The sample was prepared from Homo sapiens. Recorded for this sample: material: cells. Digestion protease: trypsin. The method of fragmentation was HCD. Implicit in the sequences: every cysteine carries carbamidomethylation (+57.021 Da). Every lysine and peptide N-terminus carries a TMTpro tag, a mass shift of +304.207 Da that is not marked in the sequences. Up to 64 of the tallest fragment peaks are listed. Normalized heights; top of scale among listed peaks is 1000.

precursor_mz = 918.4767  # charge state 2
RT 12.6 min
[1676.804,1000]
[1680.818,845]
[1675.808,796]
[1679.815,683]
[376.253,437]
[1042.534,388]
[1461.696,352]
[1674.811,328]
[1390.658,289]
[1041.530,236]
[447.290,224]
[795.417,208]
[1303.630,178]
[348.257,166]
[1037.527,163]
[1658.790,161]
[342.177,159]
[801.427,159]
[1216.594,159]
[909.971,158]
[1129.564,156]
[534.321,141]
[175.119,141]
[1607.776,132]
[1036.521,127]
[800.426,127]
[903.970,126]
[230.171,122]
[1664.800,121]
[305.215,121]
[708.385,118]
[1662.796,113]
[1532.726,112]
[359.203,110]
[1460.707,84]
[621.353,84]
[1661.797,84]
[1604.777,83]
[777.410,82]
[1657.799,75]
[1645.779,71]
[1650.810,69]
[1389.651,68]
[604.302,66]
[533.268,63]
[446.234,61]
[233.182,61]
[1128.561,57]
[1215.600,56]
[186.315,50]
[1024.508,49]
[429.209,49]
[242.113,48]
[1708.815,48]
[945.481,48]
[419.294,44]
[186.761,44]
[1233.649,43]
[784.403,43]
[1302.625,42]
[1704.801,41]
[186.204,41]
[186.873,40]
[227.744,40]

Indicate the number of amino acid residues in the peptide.
Number of residues: 17.

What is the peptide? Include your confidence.
AASSSSPGSPVASSPSR
Confidence: confident, 99%

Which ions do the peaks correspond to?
{"b1": 376.253, "y11": 1041.530, "b2": 447.290, "b6": 795.417, "a1": 348.257, "b9+i": 1037.527, "y3-17": 342.177, "p-17^2": 909.971, "b3": 534.321, "y1": 175.119, "b9": 1036.521, "y8": 800.426, "cleaved tag": 305.215, "b5": 708.385, "y3": 359.203, "y16": 1460.707, "b4": 621.353, "b6-18": 777.410, "y15": 1389.651, "y6": 604.302, "y5": 533.268, "y4": 446.234, "y12": 1128.561, "y13": 1215.600, "y11-17": 1024.508, "y4-17": 429.209, "internal SPG": 242.113, "a2": 419.294, "y14": 1302.625}